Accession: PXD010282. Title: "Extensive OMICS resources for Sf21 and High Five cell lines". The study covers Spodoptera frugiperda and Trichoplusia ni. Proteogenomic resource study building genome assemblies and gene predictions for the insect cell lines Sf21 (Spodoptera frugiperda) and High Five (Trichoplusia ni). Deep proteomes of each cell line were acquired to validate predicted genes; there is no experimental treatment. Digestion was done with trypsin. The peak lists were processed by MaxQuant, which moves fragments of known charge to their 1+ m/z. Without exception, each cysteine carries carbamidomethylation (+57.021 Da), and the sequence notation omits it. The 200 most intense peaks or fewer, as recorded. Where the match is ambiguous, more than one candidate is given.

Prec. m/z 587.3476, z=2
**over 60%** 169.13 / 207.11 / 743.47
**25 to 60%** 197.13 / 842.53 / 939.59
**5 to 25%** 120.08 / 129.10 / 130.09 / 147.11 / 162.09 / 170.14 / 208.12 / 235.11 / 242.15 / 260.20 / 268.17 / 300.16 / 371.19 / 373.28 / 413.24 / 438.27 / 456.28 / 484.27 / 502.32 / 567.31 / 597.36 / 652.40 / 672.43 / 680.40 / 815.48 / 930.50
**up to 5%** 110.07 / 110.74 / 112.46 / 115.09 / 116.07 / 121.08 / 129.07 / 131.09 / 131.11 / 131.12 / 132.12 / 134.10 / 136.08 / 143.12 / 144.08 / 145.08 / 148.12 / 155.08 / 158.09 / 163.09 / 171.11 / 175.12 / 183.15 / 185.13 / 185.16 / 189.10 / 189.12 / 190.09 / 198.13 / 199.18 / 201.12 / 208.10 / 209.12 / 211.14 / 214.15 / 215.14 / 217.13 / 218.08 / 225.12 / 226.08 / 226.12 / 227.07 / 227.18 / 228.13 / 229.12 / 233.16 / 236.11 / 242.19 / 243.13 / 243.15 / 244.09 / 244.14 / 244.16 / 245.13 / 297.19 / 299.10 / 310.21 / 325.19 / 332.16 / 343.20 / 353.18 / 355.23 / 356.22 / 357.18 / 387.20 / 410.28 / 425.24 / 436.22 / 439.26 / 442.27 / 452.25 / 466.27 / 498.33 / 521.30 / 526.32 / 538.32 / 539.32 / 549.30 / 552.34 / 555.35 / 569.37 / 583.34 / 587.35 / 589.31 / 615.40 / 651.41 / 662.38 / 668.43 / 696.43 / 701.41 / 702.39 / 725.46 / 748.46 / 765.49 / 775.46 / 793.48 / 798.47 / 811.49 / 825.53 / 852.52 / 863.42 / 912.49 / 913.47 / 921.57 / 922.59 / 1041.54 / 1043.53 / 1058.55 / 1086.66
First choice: SFPVAGLELLK - 99%
Modifications: none
Monoisotopic mass: 1172.6805 Da
Precursor error: +0.1 ppm
Bonds covered: 10 of 10
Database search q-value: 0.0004
Observed mass: 1172.681 Da
Order not fixed by the main ion series: none
Peak assignments: 169.13 PV-CO internal, 207.11 a2, 743.47 y7, 939.59 y9, 197.13 PV internal, 842.53 y8, 672.43 y6, 120.08 immonium F, 567.31 PVAGLE internal, 147.11 y1, 268.17 PVA internal, 260.20 y2, 373.28 y3, 371.19 AGLE internal, 235.11 b2, 208.12 a2+i, 170.14 PV-CO internal+i, 300.16 GLE internal, 130.09 y1-NH3, 129.10 y1-H2O, 413.24 GLEL internal, 502.32 y4, 242.15 AGL internal, 438.27 PVAGL internal, 325.19 PVAG internal, 171.11 VA internal, 243.13 LE internal, 198.13 PV internal+i, 356.22 LEL internal, 332.16 b3, 143.12 VA-CO internal, 615.40 y5, 225.12 LE-H2O internal, 121.08 immonium F+i, 242.19 y2-H2O, 236.11 b2+i, 587.35 precursor(2+), 725.46 y7-H2O, 199.18 LL-CO internal, 228.13 VAG internal, 227.18 LL internal, 215.14 LE-CO internal, 245.13 FP internal, 148.12 y1+i, 217.13 FP-CO internal, 921.57 y9-H2O, 1086.66 y10, 244.14 LE internal+i, 209.12 a2+2i, 243.15 AGL internal+i, 131.09 y1-NH3+i, 129.07 AG internal